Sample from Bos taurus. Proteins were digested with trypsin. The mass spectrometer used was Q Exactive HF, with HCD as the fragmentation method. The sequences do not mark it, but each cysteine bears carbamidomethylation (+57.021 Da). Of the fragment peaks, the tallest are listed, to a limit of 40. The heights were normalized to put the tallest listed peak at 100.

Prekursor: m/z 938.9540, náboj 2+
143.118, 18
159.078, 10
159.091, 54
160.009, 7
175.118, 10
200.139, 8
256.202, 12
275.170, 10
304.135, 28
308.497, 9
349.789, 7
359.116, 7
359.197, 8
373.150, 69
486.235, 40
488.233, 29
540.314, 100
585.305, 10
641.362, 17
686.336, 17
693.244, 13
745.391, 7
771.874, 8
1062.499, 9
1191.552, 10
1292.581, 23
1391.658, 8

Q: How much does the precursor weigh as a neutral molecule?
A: The neutral mass is 1875.893 Da, from (m/z − 1.00728) × 2.

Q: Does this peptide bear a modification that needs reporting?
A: No, none.

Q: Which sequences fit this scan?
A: DAWLVTEEEYTPPAGAK (99%)

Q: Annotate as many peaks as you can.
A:
159.078: a2
159.091: imm W
200.139: y2-H2O
275.170: y3
373.150: b3
486.235: b4
540.314: y6
585.305: b5
641.362: y7
1062.499: y10
1191.552: y11
1292.581: y12
1391.658: y13